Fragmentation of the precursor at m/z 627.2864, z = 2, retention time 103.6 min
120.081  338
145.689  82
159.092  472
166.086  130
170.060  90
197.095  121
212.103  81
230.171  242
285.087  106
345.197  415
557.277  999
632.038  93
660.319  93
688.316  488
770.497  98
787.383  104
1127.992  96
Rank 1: (+229.16)-DPDMVWDF [0.99]
Modified residues: a TMT 6/10/11-plex tag on the N-terminus | Theoretical neutral mass: 1252.5637 Da | Mass error: -4.4 ppm | Neutral mass: 1252.558 Da | Cleavage: one end was not made by the enzyme | Residues the ladder does not order: P2-D3, W6-D7
Matched peaks:
120.081,immonium F
159.092,immonium W
166.086,y1
230.171,intact tag
345.197,b1
557.277,b3
660.319,a4
688.316,b4
787.383,b5

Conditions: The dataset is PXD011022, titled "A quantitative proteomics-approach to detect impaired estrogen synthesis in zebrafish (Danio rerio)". The analysed material came from Danio rerio. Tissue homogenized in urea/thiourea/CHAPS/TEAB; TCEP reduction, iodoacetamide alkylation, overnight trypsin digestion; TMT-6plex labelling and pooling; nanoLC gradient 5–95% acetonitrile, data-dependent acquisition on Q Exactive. Digestion protease: trypsin. Which instrument? Q Exactive.